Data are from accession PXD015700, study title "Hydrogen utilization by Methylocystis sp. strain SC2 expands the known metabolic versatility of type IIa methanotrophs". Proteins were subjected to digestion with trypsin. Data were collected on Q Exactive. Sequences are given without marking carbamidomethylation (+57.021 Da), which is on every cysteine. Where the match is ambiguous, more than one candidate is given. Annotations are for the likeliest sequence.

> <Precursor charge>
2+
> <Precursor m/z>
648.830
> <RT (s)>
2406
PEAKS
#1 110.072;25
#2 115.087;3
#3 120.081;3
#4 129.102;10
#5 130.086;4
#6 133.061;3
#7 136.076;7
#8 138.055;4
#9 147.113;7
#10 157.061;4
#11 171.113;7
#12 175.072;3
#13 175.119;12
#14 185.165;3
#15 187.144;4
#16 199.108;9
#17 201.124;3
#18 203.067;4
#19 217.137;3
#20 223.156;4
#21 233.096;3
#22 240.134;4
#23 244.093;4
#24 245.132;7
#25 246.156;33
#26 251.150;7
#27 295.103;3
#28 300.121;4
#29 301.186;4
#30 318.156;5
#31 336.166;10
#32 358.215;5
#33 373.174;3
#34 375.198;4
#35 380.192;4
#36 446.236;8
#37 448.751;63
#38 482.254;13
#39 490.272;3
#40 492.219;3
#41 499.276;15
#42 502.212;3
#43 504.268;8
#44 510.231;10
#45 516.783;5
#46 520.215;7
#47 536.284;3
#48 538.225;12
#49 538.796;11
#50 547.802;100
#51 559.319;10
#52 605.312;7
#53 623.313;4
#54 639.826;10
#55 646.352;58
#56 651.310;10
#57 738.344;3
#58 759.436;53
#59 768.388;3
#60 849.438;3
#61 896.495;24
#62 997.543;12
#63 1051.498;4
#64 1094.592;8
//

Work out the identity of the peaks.
175.119 y1 +R
246.156 y2 +A
375.198 y3 +E
446.236 y4 +A
559.319 y5 +L
646.352 y6 +S
759.436 y7 +L
896.495 y8 +H
448.751 y8²⁺
997.543 y9 +T
499.276 y9²⁺
1094.592 y10 +P
547.802 y10²⁺
605.312 y11²⁺ +D
203.067 b2 +SD
300.121 b3 +P
538.225 b5 +TH
651.310 b6 +L
738.344 b7 +S
1051.498 b10 +LAE
490.272 y9-H2O²⁺
538.796 y10-H2O²⁺
520.215 b5-H2O
175.072 a2
510.231 a5
623.313 a6
639.826 precursor-H2O²⁺
171.113 int PT-CO
199.108 int PT
201.124 int LS
223.156 int HL-CO
251.150 int HL
318.156 int PTH-H2O
336.166 int PTH
536.284 int PTHLS
110.072 imm. H

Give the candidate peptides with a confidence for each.
SDPTHLSLAEAR
Assignment confidence: 99%
Alternative assignments: -